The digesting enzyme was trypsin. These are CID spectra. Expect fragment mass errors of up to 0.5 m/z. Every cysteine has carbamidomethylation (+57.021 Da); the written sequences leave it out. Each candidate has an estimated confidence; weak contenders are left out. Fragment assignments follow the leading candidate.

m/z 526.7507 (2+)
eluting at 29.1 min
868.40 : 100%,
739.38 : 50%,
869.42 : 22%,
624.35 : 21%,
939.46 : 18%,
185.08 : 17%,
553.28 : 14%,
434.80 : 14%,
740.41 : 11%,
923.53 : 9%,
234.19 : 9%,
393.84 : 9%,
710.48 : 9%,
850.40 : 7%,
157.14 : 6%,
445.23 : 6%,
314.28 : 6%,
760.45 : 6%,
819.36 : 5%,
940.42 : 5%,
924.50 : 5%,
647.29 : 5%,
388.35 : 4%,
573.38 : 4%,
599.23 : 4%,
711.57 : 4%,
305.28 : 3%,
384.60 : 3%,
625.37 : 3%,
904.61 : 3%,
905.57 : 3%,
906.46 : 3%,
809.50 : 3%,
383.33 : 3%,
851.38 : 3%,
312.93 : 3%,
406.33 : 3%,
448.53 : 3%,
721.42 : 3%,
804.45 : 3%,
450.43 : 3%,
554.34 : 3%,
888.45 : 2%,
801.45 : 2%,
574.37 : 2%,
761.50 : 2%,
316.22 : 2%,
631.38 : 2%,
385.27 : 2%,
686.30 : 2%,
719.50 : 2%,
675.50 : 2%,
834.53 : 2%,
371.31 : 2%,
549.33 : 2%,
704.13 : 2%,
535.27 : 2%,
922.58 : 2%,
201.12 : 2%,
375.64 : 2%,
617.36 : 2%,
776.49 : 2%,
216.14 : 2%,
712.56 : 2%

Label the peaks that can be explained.
mz,ion
157.14,a2
185.08,b2
234.19,y2
305.28,y3
314.28,b3
406.33,y4
434.80,y8++
535.27,y5-H2O
553.28,y5
554.34,y5 isotope
624.35,y6
625.37,y6 isotope
647.29,b6
721.42,y7-H2O
739.38,y7
740.41,y7 isotope
801.45,b8-H2O
819.36,b8
850.40,y8-H2O
868.40,y8
869.42,y8 isotope
888.45,b9-H2O
906.46,b9
939.46,y9
940.42,y9 isotope

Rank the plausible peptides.
LAEDAM[Oxidation]TASK
Confidence: 99%
Lower-ranked matches: none found